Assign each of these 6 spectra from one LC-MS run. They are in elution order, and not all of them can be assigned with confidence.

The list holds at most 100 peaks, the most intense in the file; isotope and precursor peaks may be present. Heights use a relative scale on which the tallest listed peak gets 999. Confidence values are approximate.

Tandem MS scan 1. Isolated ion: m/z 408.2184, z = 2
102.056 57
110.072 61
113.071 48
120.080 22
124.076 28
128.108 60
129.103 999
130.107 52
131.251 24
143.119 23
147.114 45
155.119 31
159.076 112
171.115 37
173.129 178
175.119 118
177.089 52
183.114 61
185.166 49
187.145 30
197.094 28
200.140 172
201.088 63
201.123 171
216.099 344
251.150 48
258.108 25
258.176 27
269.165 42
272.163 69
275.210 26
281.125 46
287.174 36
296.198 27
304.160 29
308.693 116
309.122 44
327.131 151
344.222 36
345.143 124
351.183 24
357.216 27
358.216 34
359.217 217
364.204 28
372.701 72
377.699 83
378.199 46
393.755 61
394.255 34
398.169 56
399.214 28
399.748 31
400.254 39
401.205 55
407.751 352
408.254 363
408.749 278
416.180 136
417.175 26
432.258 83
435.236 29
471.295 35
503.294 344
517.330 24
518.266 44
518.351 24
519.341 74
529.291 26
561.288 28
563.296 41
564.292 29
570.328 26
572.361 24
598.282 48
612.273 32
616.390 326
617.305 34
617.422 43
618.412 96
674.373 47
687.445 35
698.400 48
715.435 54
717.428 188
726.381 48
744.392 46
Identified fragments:
159.076 → y2
216.099 → y3
345.143 → y4
416.180 → y5
744.392 → y8
372.701 → y8 2+
200.140 → b2
287.174 → b3
400.254 → b4
471.295 → b5
726.381 → b8
327.131 → y4-H2O
398.169 → y5-H2O
598.282 → y7-H2O
183.114 → b2-NH3
269.165 → b3-H2O
399.214 → prec-H2O 2+
258.108 → int. AEG
272.163 → int. SLA
401.205 → int. SLAE
102.056 → Imm-E
Putative peptide: AKSLAEGS[Dehydrated]A [65%]; alternatively AKSLAE[Dehydrated]GSA [25%]; alternatively other [10%]
Source protein: ATP synthase subunit beta (atpD, A0A1M6HP77)
Protein positions: 459-467
Observed mass: 814.422 Da

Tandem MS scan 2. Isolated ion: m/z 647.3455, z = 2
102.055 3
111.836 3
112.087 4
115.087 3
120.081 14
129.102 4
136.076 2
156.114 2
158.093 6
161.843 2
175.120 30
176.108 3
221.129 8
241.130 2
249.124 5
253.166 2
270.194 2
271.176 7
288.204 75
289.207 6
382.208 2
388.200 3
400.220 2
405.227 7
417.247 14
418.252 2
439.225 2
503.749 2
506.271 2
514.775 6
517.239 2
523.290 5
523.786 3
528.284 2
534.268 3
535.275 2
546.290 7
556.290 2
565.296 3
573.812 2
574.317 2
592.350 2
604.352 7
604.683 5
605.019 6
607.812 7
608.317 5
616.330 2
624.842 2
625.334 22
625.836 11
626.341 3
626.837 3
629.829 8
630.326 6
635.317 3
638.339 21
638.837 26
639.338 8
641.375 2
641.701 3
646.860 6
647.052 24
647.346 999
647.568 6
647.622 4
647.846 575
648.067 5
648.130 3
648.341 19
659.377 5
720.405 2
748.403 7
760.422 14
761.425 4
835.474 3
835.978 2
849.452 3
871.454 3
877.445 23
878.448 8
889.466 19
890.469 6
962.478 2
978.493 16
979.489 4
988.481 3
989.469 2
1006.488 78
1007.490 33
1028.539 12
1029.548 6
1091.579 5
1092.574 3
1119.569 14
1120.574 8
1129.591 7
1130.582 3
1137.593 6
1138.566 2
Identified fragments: none
Putative peptide: not identified
Observed mass: 1292.676 Da

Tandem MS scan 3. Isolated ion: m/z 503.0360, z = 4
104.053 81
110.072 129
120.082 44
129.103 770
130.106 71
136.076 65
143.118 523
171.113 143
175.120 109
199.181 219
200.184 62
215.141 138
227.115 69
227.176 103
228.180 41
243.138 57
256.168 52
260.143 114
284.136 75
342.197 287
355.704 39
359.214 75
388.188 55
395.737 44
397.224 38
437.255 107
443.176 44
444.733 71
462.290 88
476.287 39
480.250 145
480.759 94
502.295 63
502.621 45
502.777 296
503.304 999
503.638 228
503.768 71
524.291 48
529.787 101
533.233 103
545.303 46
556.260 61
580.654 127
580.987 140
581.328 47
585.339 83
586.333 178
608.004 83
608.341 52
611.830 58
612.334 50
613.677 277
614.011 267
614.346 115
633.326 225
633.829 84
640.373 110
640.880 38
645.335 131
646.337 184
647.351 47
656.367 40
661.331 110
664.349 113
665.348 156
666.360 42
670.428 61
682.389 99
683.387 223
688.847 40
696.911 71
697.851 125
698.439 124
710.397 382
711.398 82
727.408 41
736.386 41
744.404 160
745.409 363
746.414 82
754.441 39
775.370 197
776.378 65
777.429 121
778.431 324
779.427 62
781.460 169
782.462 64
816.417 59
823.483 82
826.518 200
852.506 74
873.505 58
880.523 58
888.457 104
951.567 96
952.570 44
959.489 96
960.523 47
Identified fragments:
175.120 → y1
533.233 → y4
661.331 → y5
775.370 → y6
388.188 → y6 2+
888.457 → y7
444.733 → y7 2+
959.489 → y8
480.250 → y8 2+
529.787 → y9 2+
580.654 → y15 3+
613.677 → y16 3+
171.113 → b2
852.506 → b8
951.567 → b9
476.287 → b9 2+
143.118 → a2
580.987 → y15 3+ isotope
614.011 → y16 3+ isotope
614.346 → y16 3+ 2nd isotope
776.378 → y6 isotope
952.570 → b9 isotope
Putative peptide: GIVLREPSVVAINKENS[Formyl]R [85%]; alternatively other [15%]
Molecular formula: C86H149N27O28
Source protein: Cell shape-determining protein MreB (mreB, A0A6N7ITT3)
Protein positions: 25-42
Observed mass: 2008.115 Da

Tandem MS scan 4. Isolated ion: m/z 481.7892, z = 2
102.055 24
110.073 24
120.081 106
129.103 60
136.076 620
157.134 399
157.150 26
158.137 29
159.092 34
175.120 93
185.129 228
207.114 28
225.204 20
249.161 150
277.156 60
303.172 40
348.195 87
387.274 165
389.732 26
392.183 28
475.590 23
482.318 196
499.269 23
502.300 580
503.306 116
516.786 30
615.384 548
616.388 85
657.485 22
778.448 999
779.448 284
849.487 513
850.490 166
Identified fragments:
175.120 → y1
387.274 → y3
502.300 → y4
615.384 → y5
778.448 → y6
389.732 → y6 2+
849.487 → y7
185.129 → b2
348.195 → b3
157.134 → a2
249.161 → int. YL-CO
277.156 → int. YL
392.183 → int. YLD
136.076 → Imm-Y
158.137 → a2 isotope
503.306 → y4 isotope
616.388 → y5 isotope
779.448 → y6 isotope
850.490 → y7 isotope
Putative peptide: LAYLDIVR [99%]
Molecular formula: C45H75N11O12
Observed mass: 961.564 Da
Cleavage: one end was not made by the enzyme

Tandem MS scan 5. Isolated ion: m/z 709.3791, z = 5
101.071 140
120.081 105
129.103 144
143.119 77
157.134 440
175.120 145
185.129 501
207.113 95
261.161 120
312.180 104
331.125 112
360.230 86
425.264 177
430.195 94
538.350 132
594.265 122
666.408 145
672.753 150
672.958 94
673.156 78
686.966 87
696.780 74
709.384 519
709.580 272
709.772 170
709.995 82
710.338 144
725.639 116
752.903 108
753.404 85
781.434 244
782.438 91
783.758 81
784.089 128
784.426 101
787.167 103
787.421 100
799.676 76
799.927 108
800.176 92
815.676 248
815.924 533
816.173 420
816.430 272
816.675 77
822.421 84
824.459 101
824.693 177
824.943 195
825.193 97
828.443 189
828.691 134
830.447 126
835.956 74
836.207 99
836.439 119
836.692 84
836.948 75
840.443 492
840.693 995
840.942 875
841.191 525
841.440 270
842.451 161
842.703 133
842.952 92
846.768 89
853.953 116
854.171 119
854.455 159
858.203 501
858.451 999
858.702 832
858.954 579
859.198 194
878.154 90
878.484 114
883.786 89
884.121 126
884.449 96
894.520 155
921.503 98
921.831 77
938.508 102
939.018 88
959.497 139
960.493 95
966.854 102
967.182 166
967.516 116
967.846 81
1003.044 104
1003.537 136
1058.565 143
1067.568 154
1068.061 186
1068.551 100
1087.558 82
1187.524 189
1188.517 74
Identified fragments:
175.120 → y1
312.180 → y2
425.264 → y3
538.350 → y4
666.408 → y5
781.434 → y6
894.520 → y7
853.953 → y14 2+
185.129 → b2
840.443 → b23 3+
959.497 → b26 3+
752.903 → b14-H2O 2+
157.134 → a2
101.071 → Imm-Q
753.404 → b14-H2O 2+ isotope
782.438 → y6 isotope
854.455 → y14 2+ isotope
Putative peptide: IAVDMVHEGLISKEEAIMRVEPAQ[Deamidated]LDQLLHR isolated at M+1 [80%]; alternatively IAVDMVHEGLISKEEAIMRVEPAQLDQLLHR isolated at M+2 [10%]
Source protein: Pyruvate, phosphate dikinase (SAMN02745219_00017, A0A1M6A5N3)
Protein positions: 349-379
Observed mass: 3541.859 Da (M+1 peak)

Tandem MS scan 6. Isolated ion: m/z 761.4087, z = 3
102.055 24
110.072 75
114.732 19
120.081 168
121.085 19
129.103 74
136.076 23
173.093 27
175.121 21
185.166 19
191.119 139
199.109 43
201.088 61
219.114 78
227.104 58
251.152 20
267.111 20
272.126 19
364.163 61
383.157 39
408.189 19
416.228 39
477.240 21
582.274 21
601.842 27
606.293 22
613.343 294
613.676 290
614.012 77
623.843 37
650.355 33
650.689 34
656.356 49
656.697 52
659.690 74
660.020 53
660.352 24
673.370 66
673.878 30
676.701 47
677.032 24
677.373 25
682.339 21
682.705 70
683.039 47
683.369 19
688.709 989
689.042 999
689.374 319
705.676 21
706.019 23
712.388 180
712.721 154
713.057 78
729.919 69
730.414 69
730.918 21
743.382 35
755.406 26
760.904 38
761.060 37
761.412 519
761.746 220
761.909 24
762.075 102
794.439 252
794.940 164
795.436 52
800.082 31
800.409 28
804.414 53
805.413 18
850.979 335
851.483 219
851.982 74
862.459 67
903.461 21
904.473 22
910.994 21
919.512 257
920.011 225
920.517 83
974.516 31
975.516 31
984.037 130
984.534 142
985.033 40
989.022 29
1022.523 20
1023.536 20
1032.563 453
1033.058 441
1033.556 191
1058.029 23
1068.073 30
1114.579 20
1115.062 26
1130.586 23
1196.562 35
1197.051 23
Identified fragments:
175.121 → y1
862.459 → y7
623.843 → y10 2+
673.370 → y11 2+
729.919 → y12 2+
794.439 → y13 2+
850.979 → y14 2+
919.512 → y15 2+
984.037 → y16 2+
656.356 → y16 3+
1032.563 → y17 2+
688.709 → y17 3+
1068.073 → y18 2+
712.388 → y18 3+
219.114 → b2
582.274 → b5
1130.586 → y9-NH3
910.994 → y15-NH3 2+
975.516 → y16-NH3 2+
191.119 → a2
755.406 → prec-H2O 3+
761.412 → prec 3+
199.109 → int. PE-CO
227.104 → int. PE
251.152 → int. HL
267.111 → int. EH
364.163 → int. PEH
606.293 → int. PEHLE
102.055 → Imm-E
110.072 → Imm-H
120.081 → Imm-F
121.085 → Imm-F isotope
656.697 → y16 3+ isotope
673.878 → y11 2+ isotope
689.042 → y17 3+ isotope
689.374 → y17 3+ 2nd isotope
712.721 → y18 3+ isotope
713.057 → y18 3+ 2nd isotope
730.414 → y12 2+ isotope
730.918 → y12 2+ 2nd isotope
761.746 → prec 3+ isotope
762.075 → prec 3+ 2nd isotope
794.940 → y13 2+ isotope
795.436 → y13 2+ 2nd isotope
851.483 → y14 2+ isotope
851.982 → y14 2+ 2nd isotope
920.011 → y15 2+ isotope
920.517 → y15 2+ 2nd isotope
984.534 → y16 2+ isotope
985.033 → y16 2+ 2nd isotope
1033.058 → y17 2+ isotope
1033.556 → y17 2+ 2nd isotope
Putative peptide: FAPEHLELVVRD[Methyl]PFSWLGR [65%]; alternatively FAPEHLELVVR[Methyl]DPFSWLGR [25%]
Source protein: Histidinol dehydrogenase (hisD, A0A1M6IUS5)
Protein positions: 321-339
Observed mass: 2281.204 Da

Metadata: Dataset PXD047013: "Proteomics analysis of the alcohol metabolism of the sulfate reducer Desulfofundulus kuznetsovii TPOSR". Sample origin: Desulfofundulus sp. TPOSR. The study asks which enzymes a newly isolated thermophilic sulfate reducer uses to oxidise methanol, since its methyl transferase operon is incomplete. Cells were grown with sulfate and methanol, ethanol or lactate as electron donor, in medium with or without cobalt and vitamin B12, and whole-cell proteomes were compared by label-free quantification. Experimental condition: strain: TPOSR (DSM 110707); genome: GCF_011393055.1; material: cells; treatment: lactate (20 mM) as electron donor; time: mid-exponential phase. Peptides were produced with trypsin as the protease. Acquired on Orbitrap Exploris 480 with HCD.